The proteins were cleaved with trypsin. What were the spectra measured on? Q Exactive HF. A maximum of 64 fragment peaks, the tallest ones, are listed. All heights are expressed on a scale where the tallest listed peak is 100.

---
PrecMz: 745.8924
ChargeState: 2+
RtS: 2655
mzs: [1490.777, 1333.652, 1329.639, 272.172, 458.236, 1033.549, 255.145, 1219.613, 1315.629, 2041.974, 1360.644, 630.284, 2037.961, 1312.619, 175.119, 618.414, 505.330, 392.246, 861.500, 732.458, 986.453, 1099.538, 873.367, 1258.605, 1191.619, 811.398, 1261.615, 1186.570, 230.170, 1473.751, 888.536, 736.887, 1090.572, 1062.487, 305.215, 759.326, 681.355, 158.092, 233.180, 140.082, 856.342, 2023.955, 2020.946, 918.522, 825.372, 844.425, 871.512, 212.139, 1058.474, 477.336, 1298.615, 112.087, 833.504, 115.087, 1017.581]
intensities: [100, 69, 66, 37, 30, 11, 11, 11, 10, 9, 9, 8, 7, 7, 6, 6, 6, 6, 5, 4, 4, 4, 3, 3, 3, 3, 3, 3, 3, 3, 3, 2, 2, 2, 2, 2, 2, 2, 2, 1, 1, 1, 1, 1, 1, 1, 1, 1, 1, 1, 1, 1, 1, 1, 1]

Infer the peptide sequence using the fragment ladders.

From precursor m/z 745.8924 and charge 2+, the neutral mass comes to 1489.770 Da.

y series, read from the C-terminus, starting from water plus a proton (19.018):
y1 175.119: +156.101 = R
y2 272.172: +97.053 = P
y ion 458.236: +186.064 = a gap consistent with W, or A + D, or E + G
y ion 630.284: +172.048 = a gap consistent with D + G
y ion 759.326: +129.042 = E
y ion 873.367: +114.041 = N
y ion 986.453: +113.086 = L/I
y ion 1099.538: +113.085 = L/I
Mass difference, last y ion to MH+: 391.24 = S with the terminal +304.21

Reading from the N-terminal end, the b series starts at a proton (1.007):
b1 392.246: +391.239 = S with the terminal +304.21
b2 505.330: +113.084 = L/I
b3 618.414: +113.084 = L/I
b4 732.458: +114.044 = N
b5 861.500: +129.042 = E
b6 918.522: +57.022 = G
b7 1033.549: +115.027 = D
b8 1090.572: +57.023 = G
b9 1219.613: +129.041 = E
From the last b ion up to MH+ less water: 253.15 = a gap consistent with P + R

This spectrum was matched to [TMTpro]-SLLNEGDGEPR, which has a computed mass of 1489.770 Da. The steps do not tell L from I, so the letters chosen there are not shown by the ladders.

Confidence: 99%
Interpreted peaks:
- precursor, 1490.777
- y2, 272.172
- y4, 458.236
- b7, 1033.549
- y2-NH3, 255.145
- b9, 1219.613
- y6, 630.284
- y1, 175.119
- b3, 618.414
- b2, 505.330
- b1, 392.246
- b5, 861.500
- b4, 732.458
- y9, 986.453
- y10, 1099.538
- y8, 873.367
- a9, 1191.619
- precursor-H2O++, 736.887
- b8, 1090.572
- whole tag, 305.215
- y7, 759.326
- y1-NH3, 158.092
- y8-NH3, 856.342
- b6, 918.522
- a2, 477.336
- immonium R-NH3, 112.087
- a5, 833.504